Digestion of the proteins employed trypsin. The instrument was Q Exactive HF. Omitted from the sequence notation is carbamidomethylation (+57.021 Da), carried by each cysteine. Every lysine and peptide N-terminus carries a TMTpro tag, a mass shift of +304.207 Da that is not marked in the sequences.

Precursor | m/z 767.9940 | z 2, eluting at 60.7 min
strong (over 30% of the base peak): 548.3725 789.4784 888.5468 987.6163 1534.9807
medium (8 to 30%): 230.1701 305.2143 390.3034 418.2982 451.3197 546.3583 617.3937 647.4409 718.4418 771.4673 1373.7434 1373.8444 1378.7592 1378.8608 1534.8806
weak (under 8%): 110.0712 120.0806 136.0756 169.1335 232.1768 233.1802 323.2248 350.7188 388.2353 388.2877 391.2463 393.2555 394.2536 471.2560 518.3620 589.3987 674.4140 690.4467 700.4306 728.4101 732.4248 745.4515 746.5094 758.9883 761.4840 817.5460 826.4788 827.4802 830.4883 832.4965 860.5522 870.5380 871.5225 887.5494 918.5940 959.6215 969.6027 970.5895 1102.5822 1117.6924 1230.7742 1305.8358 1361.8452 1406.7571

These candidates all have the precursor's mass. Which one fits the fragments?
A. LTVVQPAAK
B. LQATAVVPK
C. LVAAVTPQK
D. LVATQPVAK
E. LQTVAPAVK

Option B. Ion matches (b and y): 4 for A, 14 for B, 3 for C, 3 for D and 4 for E.

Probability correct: 99%
Annotation: y1 451.3197, y2 548.3725, y3 647.4409, y4 746.5094, y5 817.5460, y6 918.5940, y8 1117.6924, b1 418.2982, b2 546.3583, b3 617.3937, b4 718.4418, b5 789.4784, b6 888.5468, b7 987.6163, b4-H2O 700.4306, b5-H2O 771.4673, b6-H2O 870.5380, b6-NH3 871.5225, b7-H2O 969.6027, b7-NH3 970.5895, a1 390.3034, a2 518.3620, a3 589.3987, a4 690.4467, a5 761.4840, a6 860.5522, a7 959.6215, p-H2O^2 758.9883, p 1534.9807, intact tag 305.2143